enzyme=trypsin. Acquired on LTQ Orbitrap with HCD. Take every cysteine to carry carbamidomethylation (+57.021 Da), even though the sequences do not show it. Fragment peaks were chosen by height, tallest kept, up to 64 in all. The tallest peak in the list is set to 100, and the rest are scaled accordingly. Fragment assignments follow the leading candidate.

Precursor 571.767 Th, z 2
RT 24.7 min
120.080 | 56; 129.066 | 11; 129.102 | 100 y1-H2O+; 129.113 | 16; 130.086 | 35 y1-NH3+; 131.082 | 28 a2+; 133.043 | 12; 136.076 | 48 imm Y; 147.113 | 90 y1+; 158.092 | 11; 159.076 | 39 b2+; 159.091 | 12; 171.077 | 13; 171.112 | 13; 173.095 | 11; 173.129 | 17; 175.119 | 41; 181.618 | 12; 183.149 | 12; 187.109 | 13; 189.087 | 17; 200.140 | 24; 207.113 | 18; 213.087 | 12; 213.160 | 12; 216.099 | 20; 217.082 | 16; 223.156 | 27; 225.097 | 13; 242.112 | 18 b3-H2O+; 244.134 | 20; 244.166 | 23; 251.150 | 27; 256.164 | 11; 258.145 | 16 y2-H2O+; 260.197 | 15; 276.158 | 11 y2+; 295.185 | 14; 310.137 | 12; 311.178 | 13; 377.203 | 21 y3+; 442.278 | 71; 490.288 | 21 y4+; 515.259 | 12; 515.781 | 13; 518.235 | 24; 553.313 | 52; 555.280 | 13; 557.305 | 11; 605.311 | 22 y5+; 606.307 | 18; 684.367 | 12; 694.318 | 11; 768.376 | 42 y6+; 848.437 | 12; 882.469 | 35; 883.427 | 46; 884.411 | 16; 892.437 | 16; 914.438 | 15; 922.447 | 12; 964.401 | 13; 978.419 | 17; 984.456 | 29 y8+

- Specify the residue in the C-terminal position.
  Residue: lysine (K).

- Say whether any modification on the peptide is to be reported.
  None to report.

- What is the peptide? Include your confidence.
  1. ASTDYDLTEK | 99%

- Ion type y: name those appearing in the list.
  y1, y2, y3, y4, y5, y6 and y8.

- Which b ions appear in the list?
  b2.

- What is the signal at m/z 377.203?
  mz=377.203; ion=y3+; description=the last 3 residues (TEK), charge 1+